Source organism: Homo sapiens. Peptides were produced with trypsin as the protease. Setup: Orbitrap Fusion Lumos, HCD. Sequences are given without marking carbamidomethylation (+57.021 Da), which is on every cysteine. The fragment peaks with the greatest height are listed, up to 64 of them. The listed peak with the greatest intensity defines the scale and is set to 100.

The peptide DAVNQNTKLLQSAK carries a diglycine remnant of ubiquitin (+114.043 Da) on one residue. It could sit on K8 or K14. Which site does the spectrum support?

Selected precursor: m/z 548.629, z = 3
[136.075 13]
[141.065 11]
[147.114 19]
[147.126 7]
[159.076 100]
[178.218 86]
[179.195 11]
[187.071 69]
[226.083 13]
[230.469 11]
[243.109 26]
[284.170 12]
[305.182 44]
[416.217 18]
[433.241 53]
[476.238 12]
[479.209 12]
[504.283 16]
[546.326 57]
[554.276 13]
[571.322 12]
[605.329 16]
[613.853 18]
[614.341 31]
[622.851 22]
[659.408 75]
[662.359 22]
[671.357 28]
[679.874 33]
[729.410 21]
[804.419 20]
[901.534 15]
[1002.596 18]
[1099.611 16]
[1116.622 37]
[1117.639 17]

With the modification at K8, the peptide reads DAVNQNTK[+114.0429]LLQSAK. Fits K8, not K14: y4 at 433.241, y5 at 546.326 and y6 at 659.408.

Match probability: 0.99
Fragment assignments: 147.114 y1, 159.076 a2, 187.071 b2, 243.109 internal NQ, 305.182 y3, 416.217 y4-17, 433.241 y4, 546.326 y5, 571.322 internal NTK[+114.0429]L, 613.853 y10-18^2, 614.341 y10-17^2, 622.851 y10^2, 659.408 y6, 671.357 y11-17^2, 679.874 y11^2, 729.410 y12^2, 1002.596 y8, 1099.611 y9-17